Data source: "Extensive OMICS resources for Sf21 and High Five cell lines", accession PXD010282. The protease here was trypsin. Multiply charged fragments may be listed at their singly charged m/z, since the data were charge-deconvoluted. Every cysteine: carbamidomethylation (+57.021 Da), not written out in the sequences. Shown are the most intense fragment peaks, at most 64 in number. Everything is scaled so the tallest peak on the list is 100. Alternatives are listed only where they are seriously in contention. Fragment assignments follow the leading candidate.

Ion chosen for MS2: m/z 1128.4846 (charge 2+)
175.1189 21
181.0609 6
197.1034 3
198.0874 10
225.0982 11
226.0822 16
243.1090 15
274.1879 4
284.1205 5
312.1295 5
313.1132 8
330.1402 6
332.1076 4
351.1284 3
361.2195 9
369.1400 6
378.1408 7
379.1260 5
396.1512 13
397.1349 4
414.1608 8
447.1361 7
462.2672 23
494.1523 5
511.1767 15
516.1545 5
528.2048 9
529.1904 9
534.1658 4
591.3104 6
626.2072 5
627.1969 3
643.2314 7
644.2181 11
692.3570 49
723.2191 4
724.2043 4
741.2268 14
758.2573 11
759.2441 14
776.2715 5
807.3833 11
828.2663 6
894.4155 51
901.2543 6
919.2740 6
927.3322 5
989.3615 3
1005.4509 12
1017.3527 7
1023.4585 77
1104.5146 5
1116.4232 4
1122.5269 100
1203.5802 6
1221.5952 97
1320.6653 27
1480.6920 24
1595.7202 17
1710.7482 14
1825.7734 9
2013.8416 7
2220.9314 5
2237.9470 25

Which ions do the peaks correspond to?
y_1 +R = 175.1189, y_2 +V = 274.1879, y_3 +S = 361.2195, y_4 +T = 462.2672, y_5 +E = 591.3104, y_6 +T = 692.3570, y_7 +D = 807.3833, y_8 +S = 894.4155, y_9 +E = 1023.4585, y_10 +V = 1122.5269, y_11 +V = 1221.5952, y_12 +V = 1320.6653, y_13 +C = 1480.6920, y_14 +D = 1595.7202, y_15 +D = 1710.7482, y_16 +D = 1825.7734, y_18 +ST = 2013.8416, b_2 +QN = 243.1090, b_3 +S = 330.1402, b_7 = 776.2715, y_9-H2O = 1005.4509, y_10-H2O = 1104.5146, y_11-H2O = 1203.5802, b_2-H2O = 225.0982, b_2-NH3 = 226.0822, b_3-H2O = 312.1295, b_3-NH3 = 313.1132, b_4-NH3 = 414.1608, b_5-H2O = 528.2048, b_5-NH3 = 529.1904, b_6-H2O = 643.2314, b_6-NH3 = 644.2181, b_7-H2O = 758.2573, b_7-NH3 = 759.2441, b_8-NH3 = 919.2740, b_9-H2O = 1017.3527, b_10-H2O = 1116.4232, int. TDD = 332.1076, int. TDDD = 447.1361

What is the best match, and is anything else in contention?
QNSTDDDCVVVESDTETSVR (firm)